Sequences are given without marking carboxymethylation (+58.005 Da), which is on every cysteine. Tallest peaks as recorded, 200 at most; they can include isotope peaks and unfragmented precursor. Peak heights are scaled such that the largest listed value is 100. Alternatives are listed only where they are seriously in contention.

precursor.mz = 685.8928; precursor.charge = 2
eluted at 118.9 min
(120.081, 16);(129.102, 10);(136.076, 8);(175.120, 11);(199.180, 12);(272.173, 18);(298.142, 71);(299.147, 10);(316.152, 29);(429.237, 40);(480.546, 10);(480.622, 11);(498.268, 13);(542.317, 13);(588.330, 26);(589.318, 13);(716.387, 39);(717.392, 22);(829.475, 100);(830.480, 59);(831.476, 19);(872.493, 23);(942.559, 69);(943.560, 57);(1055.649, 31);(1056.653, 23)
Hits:
- DSLLIIQWNIR	firm
PTMs: none | Formula: C63H103N17O17 | Calculated monoisotopic mass: 1369.7718 Da | Bond coverage: 6 of 10 | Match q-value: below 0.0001
Peak identities:
* 175.12 = y1 +R
* 588.33 = y4 +WNI
* 716.39 = y5 +Q
* 829.48 = y6 +I
* 942.56 = y7 +I
* 1055.65 = y8 +L
* 316.15 = b3 +DSL
* 429.24 = b4 +L
* 542.32 = b5 +I
* 298.14 = b3-H2O
* 299.15 = b3-H2O isotope
* 717.39 = y5 isotope
* 830.48 = y6 isotope
* 943.56 = y7 isotope
* 1056.65 = y8 isotope

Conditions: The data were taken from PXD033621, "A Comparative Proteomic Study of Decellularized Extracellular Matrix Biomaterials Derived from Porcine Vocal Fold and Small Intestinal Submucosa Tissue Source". Sampled organism(s): Sus scrofa. Conditions of this sample: material: vocal fold; treatment: native (not decellularized). Enzymatic digestion was performed using trypsin. The data come from Orbitrap Fusion.